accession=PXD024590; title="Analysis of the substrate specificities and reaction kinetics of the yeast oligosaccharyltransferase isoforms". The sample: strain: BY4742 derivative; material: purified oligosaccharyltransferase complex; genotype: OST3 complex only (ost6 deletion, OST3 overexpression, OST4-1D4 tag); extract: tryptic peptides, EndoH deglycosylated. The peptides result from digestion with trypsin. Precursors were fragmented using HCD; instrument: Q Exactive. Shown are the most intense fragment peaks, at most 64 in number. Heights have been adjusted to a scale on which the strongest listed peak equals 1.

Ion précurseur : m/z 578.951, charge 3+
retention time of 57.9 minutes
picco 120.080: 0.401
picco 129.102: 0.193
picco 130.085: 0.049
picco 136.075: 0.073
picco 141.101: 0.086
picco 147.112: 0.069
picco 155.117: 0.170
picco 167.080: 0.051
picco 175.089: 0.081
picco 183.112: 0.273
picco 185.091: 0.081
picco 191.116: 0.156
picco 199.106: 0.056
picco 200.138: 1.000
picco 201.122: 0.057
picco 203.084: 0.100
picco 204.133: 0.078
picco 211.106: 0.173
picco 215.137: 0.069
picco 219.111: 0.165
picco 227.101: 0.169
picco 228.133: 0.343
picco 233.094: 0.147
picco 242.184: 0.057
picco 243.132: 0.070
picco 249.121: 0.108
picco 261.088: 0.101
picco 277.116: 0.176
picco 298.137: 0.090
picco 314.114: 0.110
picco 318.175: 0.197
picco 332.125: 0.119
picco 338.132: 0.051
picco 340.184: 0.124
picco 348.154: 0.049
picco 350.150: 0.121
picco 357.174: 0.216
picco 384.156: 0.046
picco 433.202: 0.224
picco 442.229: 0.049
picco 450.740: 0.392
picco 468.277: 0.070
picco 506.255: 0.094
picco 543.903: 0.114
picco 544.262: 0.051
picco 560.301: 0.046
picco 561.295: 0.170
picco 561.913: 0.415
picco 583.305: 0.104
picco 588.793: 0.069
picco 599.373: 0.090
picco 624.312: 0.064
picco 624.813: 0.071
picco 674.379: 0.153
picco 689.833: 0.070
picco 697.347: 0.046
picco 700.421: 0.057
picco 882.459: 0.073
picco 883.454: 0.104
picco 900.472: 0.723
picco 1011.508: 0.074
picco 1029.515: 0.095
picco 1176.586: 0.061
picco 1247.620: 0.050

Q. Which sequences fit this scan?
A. NLEMAFEPEIKDNGK
Assignment confidence: 0.99
Other contenders: -

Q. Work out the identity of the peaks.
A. y1 (147.112), y2 (204.133), y3 (318.175), y4 (433.202), y5 (561.295), y6 (674.379), y8 (900.472), y8²⁺ (450.740), y9 (1029.515), y10 (1176.586), y10²⁺ (588.793), y11 (1247.620), y11²⁺ (624.312), y12²⁺ (689.833), b2 (228.133), b3 (357.174), y1-H2O (129.102), y1-NH3 (130.085), y8-H2O (882.459), y8-NH3 (883.454), y8-NH3²⁺ (442.229), y9-H2O (1011.508), y9-H2O²⁺ (506.255), b2-NH3 (211.106), a2 (200.138), internal-MA-CO (175.089), internal-AF-CO (191.116), internal-EP-CO (199.106), internal-MA (203.084), internal-LE-CO (215.137), internal-AF (219.111), internal-EP (227.101), internal-EM-CO (233.094), internal-IK (242.184), internal-LE (243.132), internal-FE-CO (249.121), internal-EM (261.088), internal-FE (277.116), internal-EMA-H2O (314.114), internal-EMA (332.125), internal-PEI (340.184), internal-AFE (348.154), internal-MAF (350.150), internal-PEIK (468.277), internal-PEIKD (583.305), internal-PEIKDN (697.347), imm. F (120.080), y11²⁺ M+1 (624.813)

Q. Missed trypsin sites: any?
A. Yes; the enzyme missed 1, after K11.